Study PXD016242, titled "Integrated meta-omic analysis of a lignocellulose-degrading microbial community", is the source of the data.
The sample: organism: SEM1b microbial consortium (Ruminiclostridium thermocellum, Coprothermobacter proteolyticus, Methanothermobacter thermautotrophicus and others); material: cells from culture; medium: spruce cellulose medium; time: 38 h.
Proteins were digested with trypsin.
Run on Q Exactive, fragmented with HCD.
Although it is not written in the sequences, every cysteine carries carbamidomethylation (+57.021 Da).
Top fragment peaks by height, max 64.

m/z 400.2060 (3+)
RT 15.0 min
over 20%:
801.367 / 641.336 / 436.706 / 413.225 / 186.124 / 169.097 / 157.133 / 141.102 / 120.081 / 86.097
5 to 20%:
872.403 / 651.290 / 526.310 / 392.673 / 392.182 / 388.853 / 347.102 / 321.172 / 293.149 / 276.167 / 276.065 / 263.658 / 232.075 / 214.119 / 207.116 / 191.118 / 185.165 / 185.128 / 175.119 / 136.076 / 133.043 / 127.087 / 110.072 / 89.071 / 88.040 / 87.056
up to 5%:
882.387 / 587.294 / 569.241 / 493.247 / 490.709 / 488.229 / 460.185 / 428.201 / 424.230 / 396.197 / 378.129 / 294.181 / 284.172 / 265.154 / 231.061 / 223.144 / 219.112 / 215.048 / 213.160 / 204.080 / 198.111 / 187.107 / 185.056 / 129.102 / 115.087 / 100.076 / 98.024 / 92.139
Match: NVLACDIHTR
Estimated confidence: very high, 99%
Modified residues: only the fixed ones
Elemental formula: C49H83N17O16S
Matched intensity: 70%
Bond coverage: 8 of 9
Species: Thermoclostridium stercorarium
Observed mass: 1197.596 Da
Specificity: one end was not made by the enzyme
Stretches of unproven order: N1-V2
Peaks accounted for: 86.097 (imm. L/I); 87.056 (a1); 88.040 (imm. D); 110.072 (imm. H); 133.043 (imm. C(cam)); 157.133 (internal LA-CO); 175.119 (y1); 185.128 (internal LA); 185.165 (internal VL-CO); 186.124 (a2); 198.111 (y3-H2O++); 204.080 (internal AC-CO); 207.116 (y3++); 213.160 (internal VL); 214.119 (b2); 232.075 (internal AC); 263.658 (y4++); 276.065 (internal CD); 276.167 (y2); 321.172 (y5++); 347.102 (internal ACD); 392.182 (y6-H2O++); 392.673 (y6-NH3++); 396.197 (y3-NH3); 413.225 (y3); 436.706 (y7++); 460.185 (internal LACD); 493.247 (y8++); 526.310 (y4); 641.336 (y5); 801.367 (y6); 872.403 (y7)